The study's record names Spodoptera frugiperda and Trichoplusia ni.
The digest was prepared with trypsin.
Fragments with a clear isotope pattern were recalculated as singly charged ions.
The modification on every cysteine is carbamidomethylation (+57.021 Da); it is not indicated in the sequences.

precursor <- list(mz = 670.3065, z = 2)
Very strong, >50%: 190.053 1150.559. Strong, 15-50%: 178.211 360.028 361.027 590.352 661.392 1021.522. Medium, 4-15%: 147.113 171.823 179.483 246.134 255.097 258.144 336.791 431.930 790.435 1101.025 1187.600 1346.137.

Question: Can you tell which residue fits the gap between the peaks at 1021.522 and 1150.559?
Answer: Difference 129.037, in line with glutamate (E) (residue mass 129.043).

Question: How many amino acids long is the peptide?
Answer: Residue count: 12.

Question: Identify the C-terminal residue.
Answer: K, lysine.

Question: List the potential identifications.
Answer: {"[+42.0106]-M[+15.9949]EGSSEATTLQK": "99%"}

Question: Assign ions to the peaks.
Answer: b1 = 190.053, y11 = 1150.559, y10 = 1021.522, y5 = 590.352, y6 = 661.392, y7 = 790.435, y2-NH3 = 258.144, b2-CH4SO = 255.097, y1 = 147.113